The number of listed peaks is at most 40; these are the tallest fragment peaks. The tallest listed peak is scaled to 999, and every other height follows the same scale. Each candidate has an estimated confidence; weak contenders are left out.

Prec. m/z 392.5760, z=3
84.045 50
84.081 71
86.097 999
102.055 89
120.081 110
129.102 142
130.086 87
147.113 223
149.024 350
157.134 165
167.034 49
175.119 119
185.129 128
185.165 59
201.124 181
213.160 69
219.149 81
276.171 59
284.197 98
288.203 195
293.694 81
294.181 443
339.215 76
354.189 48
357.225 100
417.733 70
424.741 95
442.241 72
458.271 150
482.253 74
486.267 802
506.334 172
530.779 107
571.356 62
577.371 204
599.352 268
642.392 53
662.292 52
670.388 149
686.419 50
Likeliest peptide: RVTEIAIVFK
Assignment confidence: almost certain
Modified residues: none
Monoisotopic mass: 1174.7074 Da
Matched intensity: 78%
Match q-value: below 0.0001
Protein: Glucose-6-phosphate 1-dehydrogenase (zwf, Q0RH17)
Taxon: Frankia alni
Residues the ladder does not order: R1-T3, I7-V8
Ion assignments: imm E-18 at 84.045, imm K-17 at 84.081, imm L/I at 86.097, imm E at 102.055, b2-17^2+ at 120.081, y1-18 at 129.102, y1-17 at 130.086, y1 at 147.113, IA-28 internal at 157.134, IA internal at 185.129, IV-28 internal at 185.165, VT internal at 201.124, IV internal at 213.160, y2-18 at 276.171, AIV internal at 284.197, y2 at 294.181, b3-18 at 339.215, b3 at 357.225, a4 at 458.271, b4 at 486.267, y4 at 506.334, a5 at 571.356, y5 at 577.371, b5 at 599.352, a6 at 642.392, b6 at 670.388

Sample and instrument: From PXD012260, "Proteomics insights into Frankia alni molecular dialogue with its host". Biological source: Frankia alni ACN14a. The protease used was trypsin. Instrument for these spectra: Q Exactive.